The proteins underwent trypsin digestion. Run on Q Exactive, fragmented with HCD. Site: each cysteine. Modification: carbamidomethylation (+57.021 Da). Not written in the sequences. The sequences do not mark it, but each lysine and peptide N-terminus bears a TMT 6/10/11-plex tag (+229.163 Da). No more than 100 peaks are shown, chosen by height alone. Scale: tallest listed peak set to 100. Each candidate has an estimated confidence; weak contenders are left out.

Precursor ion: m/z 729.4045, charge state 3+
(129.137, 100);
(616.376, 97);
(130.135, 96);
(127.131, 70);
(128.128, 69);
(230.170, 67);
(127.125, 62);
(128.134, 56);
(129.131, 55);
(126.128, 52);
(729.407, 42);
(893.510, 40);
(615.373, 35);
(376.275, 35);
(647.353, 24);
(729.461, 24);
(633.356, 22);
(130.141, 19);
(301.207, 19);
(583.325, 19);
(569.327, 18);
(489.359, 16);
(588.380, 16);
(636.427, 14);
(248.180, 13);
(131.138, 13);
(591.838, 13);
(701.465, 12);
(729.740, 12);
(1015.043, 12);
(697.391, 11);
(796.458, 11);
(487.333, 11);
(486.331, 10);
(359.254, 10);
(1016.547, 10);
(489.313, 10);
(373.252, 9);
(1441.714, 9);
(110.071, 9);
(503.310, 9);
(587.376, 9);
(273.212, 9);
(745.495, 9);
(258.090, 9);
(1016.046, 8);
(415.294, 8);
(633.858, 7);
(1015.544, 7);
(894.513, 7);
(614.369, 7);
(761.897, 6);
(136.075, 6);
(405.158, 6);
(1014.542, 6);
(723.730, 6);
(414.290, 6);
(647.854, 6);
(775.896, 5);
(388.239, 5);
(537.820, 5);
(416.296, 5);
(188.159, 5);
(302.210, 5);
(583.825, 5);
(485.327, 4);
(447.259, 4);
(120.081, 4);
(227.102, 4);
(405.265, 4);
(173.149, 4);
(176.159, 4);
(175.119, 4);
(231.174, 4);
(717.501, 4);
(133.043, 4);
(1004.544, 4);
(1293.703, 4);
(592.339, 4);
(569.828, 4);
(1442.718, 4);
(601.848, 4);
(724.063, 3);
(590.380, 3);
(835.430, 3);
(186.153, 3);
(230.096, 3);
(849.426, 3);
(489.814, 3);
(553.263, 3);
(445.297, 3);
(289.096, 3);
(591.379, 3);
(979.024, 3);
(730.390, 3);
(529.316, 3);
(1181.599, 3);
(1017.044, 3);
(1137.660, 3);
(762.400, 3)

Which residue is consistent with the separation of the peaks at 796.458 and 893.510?
The two peaks differ by 97.052; this matches proline (P), residue mass 97.053.

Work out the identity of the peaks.
imm(F) (120.081), reporter ion (126.128), reporter ion (127.125), reporter ion (127.131), reporter ion (128.128), reporter ion (128.134), reporter ion (129.131), reporter ion (129.137), reporter ion (130.135), reporter ion (130.141), reporter ion (131.138), imm(C(cam)) (133.043), imm(Y) (136.075), whole tag (230.170), whole tag iso1 (231.174), a1 (273.212), b1 (301.207), b1 iso1 (302.210), b3(2+) (373.252), y1 (376.275), b2 (388.239), int. PCF (405.158), y5(2+) (447.259), y2 (489.359), b5(2+) (503.310), b6(2+) (583.325), b6(2+) iso1 (583.825), y3 (636.427), b7(2+) (647.353), b7(2+) iso1 (647.854), a3 (717.501), precursor-NH3(3+) (723.730), precursor-NH3(3+) iso1 (724.063), precursor(3+) (729.407), precursor(3+) iso1 (729.740), b3 (745.495), b9(2+) (775.896), y4 (796.458), b10(2+) (849.426), y5 (893.510), y5 iso1 (894.513), y6-NH3 (1004.544), y7 (1181.599), b7 (1293.703), y9 (1441.714), y9 iso1 (1442.718)

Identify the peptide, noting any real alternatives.
ASKPYCQPCFLK (99%)

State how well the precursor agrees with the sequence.
Calculated m/z 729.4072 implies an error of -3.6 ppm.

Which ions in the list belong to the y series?
y1, y2, y3, y4, y5, y7 and y9.